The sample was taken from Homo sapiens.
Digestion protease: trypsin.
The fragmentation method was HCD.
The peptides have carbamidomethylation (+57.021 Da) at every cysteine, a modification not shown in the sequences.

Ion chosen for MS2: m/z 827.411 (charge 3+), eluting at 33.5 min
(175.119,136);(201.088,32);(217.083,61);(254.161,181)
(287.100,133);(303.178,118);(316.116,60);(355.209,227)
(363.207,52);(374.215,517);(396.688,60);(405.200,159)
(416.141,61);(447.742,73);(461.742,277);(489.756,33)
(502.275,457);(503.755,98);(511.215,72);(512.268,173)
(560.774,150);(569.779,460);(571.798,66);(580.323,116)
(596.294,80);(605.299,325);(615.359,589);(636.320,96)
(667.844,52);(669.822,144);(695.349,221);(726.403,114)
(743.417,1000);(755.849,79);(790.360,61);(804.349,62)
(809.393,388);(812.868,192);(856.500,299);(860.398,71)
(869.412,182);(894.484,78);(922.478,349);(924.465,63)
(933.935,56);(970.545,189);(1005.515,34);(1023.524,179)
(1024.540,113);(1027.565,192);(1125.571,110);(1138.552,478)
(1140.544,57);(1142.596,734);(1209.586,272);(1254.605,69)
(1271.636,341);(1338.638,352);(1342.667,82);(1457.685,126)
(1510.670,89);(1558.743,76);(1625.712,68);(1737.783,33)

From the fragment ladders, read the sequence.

The precursor sits at m/z 827.411 with charge 3+, so the neutral mass is 2479.211 Da.

y series from the C-terminal end, starting value H2O + H+ (19.018):
y1 175.119: +156.101 = R
y2 303.178: +128.059 = Q
y3 374.215: +71.037 = A
y4 502.275: +128.060 = Q
y5 615.359: +113.084 = L/I
y6 743.417: +128.058 = Q
y7 856.500: +113.083 = L/I
y8 970.545: +114.045 = N
y9 1027.565: +57.020 = G
y10 1142.596: +115.031 = perhaps D
y11 1271.636: +129.040 = E
y12 1342.667: +71.031 = A
y14 1558.743: +216.076 = perhaps D + T, or E + S (order unknown)
Going from the last y ion to the whole peptide (MH+): 921.48 = an unread stretch

b ions read from the N-terminal end; the starting point is a proton (1.007):
b2 254.161: +253.154 = perhaps P + R (order unknown)
b3 355.209: +101.048 = T
b5 580.323: +225.114 = perhaps P + Q (order unknown)
b6 695.349: +115.026 = D
b7 809.393: +114.044 = N
b8 922.478: +113.085 = L/I
b9 1023.524: +101.046 = T
b10 1138.552: +115.028 = D
b11 1209.586: +71.034 = A
b12 1338.638: +129.052 = E
b14 1510.670: +172.032 = perhaps D + G (order unknown)

That gives (253.154 Da)T(225.114 Da)DNLTDAE(115.031 Da)GNLQLQAQR; these steps do not settle the rest. Any L could be I.

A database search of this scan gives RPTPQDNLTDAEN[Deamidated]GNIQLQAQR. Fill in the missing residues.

Gap 253.154 -> RP (253.154)
Gap 225.114 -> PQ (225.111)
Gap 115.031 -> N[Deamidated] (115.027)
Its calculated mass is 2479.205 Da, and the precursor gives 2479.211.

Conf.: very strong
Fragment annotation: 175.119 [y1]; 303.178 [y2]; 374.215 [y3]; 502.275 [y4]; 615.359 [y5]; 743.417 [y6]; 856.500 [y7]; 970.545 [y8]; 1027.565 [y9]; 1142.596 [y10]; 571.798 [y10^2]; 1271.636 [y11]; 636.320 [y11^2]; 1342.667 [y12]; 1558.743 [y14]; 254.161 [b2]; 355.209 [b3]; 580.323 [b5]; 695.349 [b6]; 809.393 [b7]; 405.200 [b7^2]; 922.478 [b8]; 461.742 [b8^2]; 1023.524 [b9]; 512.268 [b9^2]; 1138.552 [b10]; 569.779 [b10^2]; 1209.586 [b11]; 605.299 [b11^2]; 1338.638 [b12]; 669.822 [b12^2]; 1510.670 [b14]; 755.849 [b14^2]; 812.868 [b15^2]; 869.412 [b16^2]; 1125.571 [y10-NH3]; 1254.605 [y11-NH3]; 396.688 [b7-NH3^2]; 1005.515 [b9-H2O]; 503.755 [b9-NH3^2]; 560.774 [b10-H2O^2]; 596.294 [b11-H2O^2]; 804.349 [b15-NH3^2]; 860.398 [b16-H2O^2]; 894.484 [a8]; 201.088 [int. AE]; 217.083 [int. TD]; 287.100 [int. N[Deamidated]GN]; 316.116 [int. DAE]; 416.141 [int. EN[Deamidated]GN]